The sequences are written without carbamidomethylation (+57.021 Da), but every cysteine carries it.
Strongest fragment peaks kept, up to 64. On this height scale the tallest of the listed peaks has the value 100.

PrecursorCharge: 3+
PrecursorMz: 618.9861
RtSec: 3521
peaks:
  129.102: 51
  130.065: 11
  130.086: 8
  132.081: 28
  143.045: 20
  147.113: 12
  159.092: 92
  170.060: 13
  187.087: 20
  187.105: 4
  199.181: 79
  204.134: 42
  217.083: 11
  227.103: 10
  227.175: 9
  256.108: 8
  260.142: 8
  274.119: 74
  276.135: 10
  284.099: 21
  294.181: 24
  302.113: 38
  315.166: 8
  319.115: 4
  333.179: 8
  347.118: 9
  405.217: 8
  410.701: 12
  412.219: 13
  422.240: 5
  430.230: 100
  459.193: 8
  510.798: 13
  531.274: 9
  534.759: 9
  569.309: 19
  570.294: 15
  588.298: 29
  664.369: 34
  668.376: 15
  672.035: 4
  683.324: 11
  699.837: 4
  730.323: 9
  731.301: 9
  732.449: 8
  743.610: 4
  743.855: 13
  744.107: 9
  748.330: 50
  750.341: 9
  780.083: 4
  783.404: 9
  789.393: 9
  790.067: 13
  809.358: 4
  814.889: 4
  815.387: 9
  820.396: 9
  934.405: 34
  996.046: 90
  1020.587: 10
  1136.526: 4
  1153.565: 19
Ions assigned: 147.113 y1, 294.181 y2, 422.240 y3, 569.309 y4, 668.376 y5, 783.404 y6, 1153.565 y9, 814.889 y13++, 227.175 b2, 129.102 y1-H2O, 130.086 y1-NH3, 405.217 y3-NH3, 199.181 a2
Likeliest peptide: LIDTMKNQQDVFQFK [99%]
Modifications: none | Theoretical neutral mass: 1853.9346 Da | Protein: Vitellogenin domain-containing protein (DPMN_192633, A0A9D4BFA6) | Residues whose order the peaks leave open: D3-K6, N7-Q9
Further peaks fit a co-eluting peptide: DWWCGTPEGK, 2+, precursor 618.26. Ions: 204.134 y2, 302.113 b2, 333.179 y3, 430.230 y4, 531.274 y5, 588.298 y6, 748.330 y7, 934.405 y8

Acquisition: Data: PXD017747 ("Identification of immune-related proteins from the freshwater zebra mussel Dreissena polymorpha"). This one is from Dreissena polymorpha. The protease here was trypsin. Recorded on Q Exactive HF.